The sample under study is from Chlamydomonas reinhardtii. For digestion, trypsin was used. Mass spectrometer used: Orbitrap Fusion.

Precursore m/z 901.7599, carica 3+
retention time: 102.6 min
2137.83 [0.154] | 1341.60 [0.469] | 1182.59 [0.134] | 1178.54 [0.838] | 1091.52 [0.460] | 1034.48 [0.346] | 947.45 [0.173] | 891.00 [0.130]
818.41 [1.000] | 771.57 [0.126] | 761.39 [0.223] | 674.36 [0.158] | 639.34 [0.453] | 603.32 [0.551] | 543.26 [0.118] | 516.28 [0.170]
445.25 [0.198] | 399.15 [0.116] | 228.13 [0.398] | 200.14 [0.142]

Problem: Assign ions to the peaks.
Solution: 445.25 y4; 516.28 y5; 603.32 y6; 674.36 y7; 761.39 y8; 818.41 y9; 947.45 y10; 1034.48 y11; 1091.52 y12; 1178.54 y13; 1341.60 y14; 228.13 b2; 639.34 b7; 1182.59 b12-NH3; 200.14 a2

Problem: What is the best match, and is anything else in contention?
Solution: QVSPAGVAQM[Oxidation]LTYYSGSEGSASAAAQR
Estimated confidence: 99%

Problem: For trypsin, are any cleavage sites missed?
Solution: There are none.